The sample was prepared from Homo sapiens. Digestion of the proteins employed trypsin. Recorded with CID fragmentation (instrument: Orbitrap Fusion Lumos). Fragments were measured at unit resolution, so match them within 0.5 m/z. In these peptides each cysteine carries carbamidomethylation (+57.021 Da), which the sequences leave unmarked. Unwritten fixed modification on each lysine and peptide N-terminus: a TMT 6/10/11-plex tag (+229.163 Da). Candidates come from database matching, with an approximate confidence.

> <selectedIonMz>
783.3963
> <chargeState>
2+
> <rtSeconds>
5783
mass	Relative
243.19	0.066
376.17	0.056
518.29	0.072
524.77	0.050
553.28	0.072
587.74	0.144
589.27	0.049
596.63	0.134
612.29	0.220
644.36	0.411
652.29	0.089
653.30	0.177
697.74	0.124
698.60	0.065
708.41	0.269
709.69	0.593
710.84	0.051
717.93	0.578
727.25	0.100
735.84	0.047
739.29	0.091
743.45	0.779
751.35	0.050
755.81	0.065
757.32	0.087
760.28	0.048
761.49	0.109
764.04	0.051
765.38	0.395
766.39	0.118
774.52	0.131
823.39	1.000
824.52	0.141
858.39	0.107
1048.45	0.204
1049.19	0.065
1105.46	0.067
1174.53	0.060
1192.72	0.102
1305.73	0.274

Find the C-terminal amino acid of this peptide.
The residue is leucine or isoleucine (L/I).

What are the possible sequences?
SYDLDPGAGSLEI
Est. probability: 0.99
Competing matches: none

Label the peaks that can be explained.
823.39 b5, 743.45 y8, 1305.73 b11, 708.41 b4, 1048.45 b8, 824.52 b5 isotope, 774.52 prec-18^2, 858.39 y9, 1192.72 b10, 518.29 y5, 1105.46 b9, 243.19 y2-18, 1174.53 b10-18, 589.27 y6

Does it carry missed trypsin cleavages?
Zero missed sites.

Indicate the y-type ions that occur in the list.
y5, y6, y8 and y9.

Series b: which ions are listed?
b4, b5, b8, b9, b10 and b11.